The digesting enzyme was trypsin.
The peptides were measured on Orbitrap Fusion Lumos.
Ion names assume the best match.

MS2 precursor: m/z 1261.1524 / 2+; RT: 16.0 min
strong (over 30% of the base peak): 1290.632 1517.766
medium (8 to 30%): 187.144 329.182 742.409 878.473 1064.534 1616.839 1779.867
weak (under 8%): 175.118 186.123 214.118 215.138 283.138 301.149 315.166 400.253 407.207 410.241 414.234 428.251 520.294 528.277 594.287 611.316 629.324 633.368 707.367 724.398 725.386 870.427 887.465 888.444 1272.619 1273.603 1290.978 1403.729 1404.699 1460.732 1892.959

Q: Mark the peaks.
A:
1290.632 y(12)
1517.766 y(15)
1616.839 y(16)
1064.534 y(10)
1779.867 y(17)
329.182 b(3)
878.473 y(8)
187.144 a(2)
742.409 b(7)
1460.732 y(14)
215.138 b(2)
175.118 y(1)
407.207 y(3)
724.398 b(7)-18
428.251 b(4)
186.123 int(NV-28)
1272.619 y(12)-18
214.118 int(NV)
315.166 int(SNL)
301.149 int(NVS)
520.294 y(4)
400.253 a(4)
888.444 b(8)-17
1403.729 y(13)
611.316 b(6)-18
725.386 b(7)-17
633.368 y(5)
414.234 int(INVS)
410.241 b(4)-18
1892.959 y(18)
283.138 int(NVS-18)
887.465 b(8)-18
1273.603 y(12)-17
629.324 b(6)

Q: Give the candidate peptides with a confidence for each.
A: TINVSNLYVGGIPEGEGTSLLTMR
Confidence: 0.99

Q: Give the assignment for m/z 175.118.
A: The peak at m/z 175.118 is assigned to y(1), which represents the last residue (R), charge 1+.